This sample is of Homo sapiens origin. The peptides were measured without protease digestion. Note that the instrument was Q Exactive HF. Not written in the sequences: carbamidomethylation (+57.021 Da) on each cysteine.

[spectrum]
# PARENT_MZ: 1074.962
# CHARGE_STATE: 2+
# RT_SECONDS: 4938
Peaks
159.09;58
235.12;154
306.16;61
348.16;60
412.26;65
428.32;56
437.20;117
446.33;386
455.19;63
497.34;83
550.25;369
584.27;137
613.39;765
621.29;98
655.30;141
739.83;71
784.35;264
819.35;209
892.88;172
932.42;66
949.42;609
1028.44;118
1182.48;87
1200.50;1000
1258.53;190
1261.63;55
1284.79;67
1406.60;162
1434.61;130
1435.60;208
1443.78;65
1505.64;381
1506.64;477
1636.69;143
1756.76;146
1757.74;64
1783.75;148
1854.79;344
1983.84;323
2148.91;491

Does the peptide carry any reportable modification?
None to report.

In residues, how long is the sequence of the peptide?
The peptide is 19 residues long.

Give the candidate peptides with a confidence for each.
1. GTSFSYTFHGDPHAMFAEF (99%)

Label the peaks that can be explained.
y8 = 949.42, y11 = 1258.53, y13 = 1506.64, b9 = 1028.44, b11 = 1200.50, b13 = 1434.61, b14 = 1505.64, b15 = 1636.69, b16 = 1783.75, b17 = 1854.79, b18 = 1983.84, y3-H2O = 348.16, b11-H2O = 1182.48, a13 = 1406.60, precursor = 2148.91, internal-PH = 235.12, internal-PHA = 306.16, internal-PHAM = 437.20, internal-PHAMF = 584.27, internal-PHAMFA = 655.30

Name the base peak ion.
The peak at m/z 1200.50 belongs to b11, i.e. the first 11 residues (GTSFSYTFHGD), charge 1+.